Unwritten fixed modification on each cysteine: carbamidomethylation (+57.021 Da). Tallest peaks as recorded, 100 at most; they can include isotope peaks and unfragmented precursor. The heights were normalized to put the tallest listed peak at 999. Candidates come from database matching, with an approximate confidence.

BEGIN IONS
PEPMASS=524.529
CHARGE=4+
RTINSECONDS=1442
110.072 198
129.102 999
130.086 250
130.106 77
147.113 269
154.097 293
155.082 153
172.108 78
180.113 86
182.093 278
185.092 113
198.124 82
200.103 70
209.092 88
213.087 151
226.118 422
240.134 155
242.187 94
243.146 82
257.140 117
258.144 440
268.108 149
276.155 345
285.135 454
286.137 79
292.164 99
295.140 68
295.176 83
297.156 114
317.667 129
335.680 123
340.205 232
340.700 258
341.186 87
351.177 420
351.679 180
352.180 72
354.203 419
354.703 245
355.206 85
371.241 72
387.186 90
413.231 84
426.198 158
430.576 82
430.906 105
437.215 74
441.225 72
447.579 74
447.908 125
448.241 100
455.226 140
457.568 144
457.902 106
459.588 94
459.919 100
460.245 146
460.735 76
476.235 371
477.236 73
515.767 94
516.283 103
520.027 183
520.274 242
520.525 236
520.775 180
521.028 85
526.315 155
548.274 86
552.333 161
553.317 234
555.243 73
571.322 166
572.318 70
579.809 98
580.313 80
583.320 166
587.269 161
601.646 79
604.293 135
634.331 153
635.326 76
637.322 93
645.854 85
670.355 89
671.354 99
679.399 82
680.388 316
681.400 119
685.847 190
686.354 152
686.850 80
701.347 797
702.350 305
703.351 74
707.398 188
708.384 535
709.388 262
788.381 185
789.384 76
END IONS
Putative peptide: QALKFHPDKNKSPQAEEK
Match confidence: almost certain, 99%
Mods: none; Calculated mass: 2094.0858 Da; Bond coverage: 11 of 17; Observed mass: 2094.087 Da
Peak labels:
110.072,H immonium
129.102,y1-H2O
130.086,y1-NH3
130.106,y1-H2O 13C
147.113,y1
172.108,a2
182.093,b2-H2O
185.092,int. SP
198.124,int. PQ-CO
200.103,b2
213.087,int. PD
226.118,int. PQ
242.187,int. LK
243.146,int. KN
257.140,int. FH-CO
258.144,y2-H2O
276.155,y2
285.135,int. FH
286.137,int. FH 13C
295.176,b3-H2O
297.156,int. PQA
351.177,y6++
351.679,y6++ 13C
352.180,y6++ 13C2
354.203,b6-H2O++
354.703,b6-H2O++ 13C
355.206,b6-H2O++ 13C2
371.241,int. KNK
387.186,y3-H2O
413.231,int. KFH
426.198,int. PQAE
455.226,int. PDKN
457.568,y12+++
457.902,y12+++ 13C
460.245,b8-H2O++
460.735,b8-NH3++
476.235,y4
477.236,y4 13C
515.767,y9++
520.027,parent-H2O++++
520.274,parent-NH3++++
520.525,parent-NH3++++ 13C
520.775,parent-NH3++++ 13C2
521.028,parent-NH3++++ 13C3
526.315,int. LKFH
555.243,int. PQAEE
571.322,b5-NH3
579.809,y10++
580.313,y10++ 13C
583.320,int. PDKNK
587.269,y5-NH3
604.293,y5
637.322,y11++
645.854,b11-NH3++
670.355,int. PDKNKS
685.847,y12++
686.354,y12++ 13C
686.850,y12++ 13C2
701.347,y6
702.350,y6 13C
703.351,y6 13C2
707.398,b6-H2O
708.384,b6-NH3
709.388,b6-NH3 13C
788.381,y7
789.384,y7 13C

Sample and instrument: Sampled organism(s): Homo sapiens. Proteolytic enzyme: trypsin. Precursor fragmentation: HCD.